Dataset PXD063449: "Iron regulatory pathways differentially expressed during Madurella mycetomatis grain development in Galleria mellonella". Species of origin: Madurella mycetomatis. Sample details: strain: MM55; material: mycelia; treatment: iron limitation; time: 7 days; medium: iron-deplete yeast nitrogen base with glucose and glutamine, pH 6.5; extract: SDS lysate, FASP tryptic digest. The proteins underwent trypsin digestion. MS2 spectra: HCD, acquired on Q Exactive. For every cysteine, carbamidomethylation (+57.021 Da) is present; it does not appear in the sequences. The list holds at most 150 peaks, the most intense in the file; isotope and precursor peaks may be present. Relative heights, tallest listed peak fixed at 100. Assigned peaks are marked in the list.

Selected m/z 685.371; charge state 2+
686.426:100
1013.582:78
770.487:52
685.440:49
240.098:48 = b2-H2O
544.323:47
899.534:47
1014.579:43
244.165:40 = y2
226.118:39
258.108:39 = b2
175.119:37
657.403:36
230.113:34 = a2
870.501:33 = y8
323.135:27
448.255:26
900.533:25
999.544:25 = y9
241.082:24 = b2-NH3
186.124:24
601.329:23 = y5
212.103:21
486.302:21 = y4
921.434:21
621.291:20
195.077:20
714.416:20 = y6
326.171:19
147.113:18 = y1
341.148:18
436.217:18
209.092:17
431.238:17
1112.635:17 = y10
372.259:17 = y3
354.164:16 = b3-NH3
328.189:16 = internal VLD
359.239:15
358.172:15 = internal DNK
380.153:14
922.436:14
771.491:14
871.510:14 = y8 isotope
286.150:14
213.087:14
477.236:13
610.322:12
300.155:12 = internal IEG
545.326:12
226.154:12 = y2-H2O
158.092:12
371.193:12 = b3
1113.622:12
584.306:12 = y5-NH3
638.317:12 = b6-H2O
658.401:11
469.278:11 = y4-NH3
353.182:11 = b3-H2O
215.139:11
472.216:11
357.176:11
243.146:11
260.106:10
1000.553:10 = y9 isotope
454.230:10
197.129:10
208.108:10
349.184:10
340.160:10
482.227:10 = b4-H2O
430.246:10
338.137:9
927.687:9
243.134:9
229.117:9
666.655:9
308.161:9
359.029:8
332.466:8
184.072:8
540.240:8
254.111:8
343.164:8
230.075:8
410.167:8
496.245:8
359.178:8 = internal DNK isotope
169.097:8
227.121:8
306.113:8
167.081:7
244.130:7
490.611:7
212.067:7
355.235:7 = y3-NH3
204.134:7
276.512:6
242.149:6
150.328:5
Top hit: QEIEGVLDNKPK
Estimated probability: 0.99
Calculated mass: 1368.7249 Da
Explained intensity: 30%
Protein match: Voltage-gated potassium channel subunit beta (MMYC01_203403, A0A175WAC4)
Cleavage: one end was not made by the enzyme